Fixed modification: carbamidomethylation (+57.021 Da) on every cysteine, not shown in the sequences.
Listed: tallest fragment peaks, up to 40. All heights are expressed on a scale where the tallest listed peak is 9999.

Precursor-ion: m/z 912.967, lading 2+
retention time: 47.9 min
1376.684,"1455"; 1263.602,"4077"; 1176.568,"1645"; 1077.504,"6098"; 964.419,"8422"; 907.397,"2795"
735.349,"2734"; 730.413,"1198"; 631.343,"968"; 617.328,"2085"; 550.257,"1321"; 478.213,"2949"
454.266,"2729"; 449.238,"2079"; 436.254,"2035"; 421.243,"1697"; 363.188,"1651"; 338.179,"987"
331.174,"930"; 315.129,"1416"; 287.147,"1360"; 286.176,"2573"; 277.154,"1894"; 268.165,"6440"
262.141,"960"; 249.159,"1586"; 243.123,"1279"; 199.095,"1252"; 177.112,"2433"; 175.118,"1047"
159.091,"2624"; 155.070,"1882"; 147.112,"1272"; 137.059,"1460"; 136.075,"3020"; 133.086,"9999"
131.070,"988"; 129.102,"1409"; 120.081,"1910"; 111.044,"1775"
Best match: ATLYLSVLGGDGTVDTDK [firm, 99%]
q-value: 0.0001 | Species: Arabidopsis thaliana | Measured neutral mass: 1823.919 Da | Stretches of unproven order: A1-L3, G10-D11, G12-V14
Matched peaks:
1376.684,"1455" y14; 1263.602,"4077" y13; 1176.568,"1645" y12; 1077.504,"6098" y11; 964.419,"8422" y10; 907.397,"2795" y9
735.349,"2734" y7; 730.413,"1198" b7-H2O; 631.343,"968" b6-H2O; 617.328,"2085" unassigned; 550.257,"1321" unassigned; 478.213,"2949" y4
454.266,"2729" unassigned; 449.238,"2079" b4; 436.254,"2035" unassigned; 421.243,"1697" a4; 363.188,"1651" y3; 338.179,"987" unassigned
331.174,"930" unassigned; 315.129,"1416" unassigned; 287.147,"1360" unassigned; 286.176,"2573" b3; 277.154,"1894" int(LY); 268.165,"6440" b3-H2O
262.141,"960" y2; 249.159,"1586" int(LY-CO); 243.123,"1279" unassigned; 199.095,"1252" unassigned; 177.112,"2433" unassigned; 175.118,"1047" unassigned
159.091,"2624" unassigned; 155.070,"1882" unassigned; 147.112,"1272" y1; 137.059,"1460" unassigned; 136.075,"3020" Imm-Y; 133.086,"9999" unassigned
131.070,"988" unassigned; 129.102,"1409" y1-H2O; 120.081,"1910" unassigned; 111.044,"1775" unassigned

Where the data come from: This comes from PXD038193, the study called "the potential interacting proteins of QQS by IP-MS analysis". In terms of species, the sample is from Arabidopsis thaliana. Sample conditions: material: anthers; time: flower stage 12-15; genotype: wild type; extract: anti-FLAG immunoprecipitation. Protease for the digest: trypsin. The instrument was LTQ, and the fragmentation method was HCD.